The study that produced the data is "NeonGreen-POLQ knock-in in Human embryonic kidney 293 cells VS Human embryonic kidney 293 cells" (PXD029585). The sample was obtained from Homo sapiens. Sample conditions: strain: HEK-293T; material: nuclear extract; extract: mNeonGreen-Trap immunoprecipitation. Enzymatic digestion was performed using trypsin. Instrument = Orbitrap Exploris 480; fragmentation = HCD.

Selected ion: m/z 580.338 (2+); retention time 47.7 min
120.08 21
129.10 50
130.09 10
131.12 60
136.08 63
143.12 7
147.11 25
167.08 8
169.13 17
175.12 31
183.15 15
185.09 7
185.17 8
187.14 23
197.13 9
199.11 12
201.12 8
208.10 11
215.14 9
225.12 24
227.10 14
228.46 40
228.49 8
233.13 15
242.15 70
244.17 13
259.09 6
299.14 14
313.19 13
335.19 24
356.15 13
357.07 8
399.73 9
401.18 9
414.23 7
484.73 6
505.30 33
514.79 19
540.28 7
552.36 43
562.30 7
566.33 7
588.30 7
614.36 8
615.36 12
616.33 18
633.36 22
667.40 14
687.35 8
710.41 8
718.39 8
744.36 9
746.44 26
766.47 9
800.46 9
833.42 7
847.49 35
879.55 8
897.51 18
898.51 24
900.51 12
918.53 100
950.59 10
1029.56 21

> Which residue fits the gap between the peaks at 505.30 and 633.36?
The gap comes to 128.06. The residue that fits is glutamine (Q), residue mass 128.06.

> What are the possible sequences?
LQATLQGLSTK (0.99)

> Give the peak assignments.
  918.53 y9
  242.15 b2
  129.10 y1-18
  847.49 y8
  505.30 y5
  746.44 y7
  147.11 y1
  225.12 b2-17
  335.19 y3
  633.36 y6
  1029.56 y10-17
  514.79 y10-18(2+)
  616.33 y6-17
  313.19 b3
  900.51 y9-18
  130.09 y1-17
  414.23 b4

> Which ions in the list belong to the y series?
y1, y3, y5, y6, y7, y8 and y9.